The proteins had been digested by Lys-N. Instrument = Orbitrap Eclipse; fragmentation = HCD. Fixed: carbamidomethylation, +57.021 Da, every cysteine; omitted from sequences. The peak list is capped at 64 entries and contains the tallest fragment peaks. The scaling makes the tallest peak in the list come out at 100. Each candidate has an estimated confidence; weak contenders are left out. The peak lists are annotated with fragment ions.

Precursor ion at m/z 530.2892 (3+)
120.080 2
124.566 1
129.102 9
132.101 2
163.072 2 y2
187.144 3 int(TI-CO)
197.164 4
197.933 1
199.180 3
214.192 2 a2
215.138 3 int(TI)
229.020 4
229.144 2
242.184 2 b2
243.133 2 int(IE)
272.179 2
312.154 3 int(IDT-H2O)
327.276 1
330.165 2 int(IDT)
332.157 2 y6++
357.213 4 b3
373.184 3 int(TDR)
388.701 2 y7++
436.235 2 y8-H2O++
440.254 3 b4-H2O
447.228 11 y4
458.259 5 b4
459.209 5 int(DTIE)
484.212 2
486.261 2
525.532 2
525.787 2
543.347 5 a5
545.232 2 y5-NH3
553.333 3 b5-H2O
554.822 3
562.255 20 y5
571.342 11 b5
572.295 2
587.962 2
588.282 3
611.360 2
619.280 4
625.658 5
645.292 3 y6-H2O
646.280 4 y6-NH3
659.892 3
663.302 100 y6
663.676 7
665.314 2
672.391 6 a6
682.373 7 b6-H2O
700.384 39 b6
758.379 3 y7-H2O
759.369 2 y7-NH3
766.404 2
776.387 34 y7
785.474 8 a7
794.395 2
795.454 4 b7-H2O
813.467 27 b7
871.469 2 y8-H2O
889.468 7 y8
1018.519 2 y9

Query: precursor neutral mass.
The value is 1587.846 Da, the product of (m/z − 1.00728) and 3.

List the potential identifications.
KIDTIEIITDRQSG
Match confidence: 99%
Runners-up: nothing close

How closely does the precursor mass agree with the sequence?
Error in ppm: -0.6 (calculated m/z 530.2895).

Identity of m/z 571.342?
m/z: 571.342 | Ion: b5 | Description: the first 5 residues (KIDTI), charge 1+